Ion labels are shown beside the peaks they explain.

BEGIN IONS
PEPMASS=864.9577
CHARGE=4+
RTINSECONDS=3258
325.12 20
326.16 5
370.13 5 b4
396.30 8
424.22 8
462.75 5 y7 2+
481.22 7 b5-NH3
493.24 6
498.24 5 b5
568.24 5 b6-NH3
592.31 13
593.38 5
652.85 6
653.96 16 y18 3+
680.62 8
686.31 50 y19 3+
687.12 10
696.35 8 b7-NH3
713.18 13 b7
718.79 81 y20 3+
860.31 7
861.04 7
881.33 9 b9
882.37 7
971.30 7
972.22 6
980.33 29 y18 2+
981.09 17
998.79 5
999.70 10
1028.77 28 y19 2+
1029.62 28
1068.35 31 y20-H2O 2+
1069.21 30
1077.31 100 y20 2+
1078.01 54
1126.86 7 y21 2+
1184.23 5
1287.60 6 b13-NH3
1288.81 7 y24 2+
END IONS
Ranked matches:
#1 QSGPQSQPAPLNVPPPAAPVLGTVNDENRRPPR 90%
Modifications: none
Precursor mass error: -0.1 ppm
Intensity explained: 60%
Bonds covered: 9 of 32

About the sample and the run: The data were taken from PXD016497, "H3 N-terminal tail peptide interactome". Derived from Xenopus laevis. Conditions of this sample: material: egg extract; extract: biotinylated H3.3 N-terminal tail peptide pull-down, streptavidin beads. Protease: trypsin. Which instrument and fragmentation? Orbitrap Fusion and HCD. Expect fragment mass errors of up to 0.5 m/z.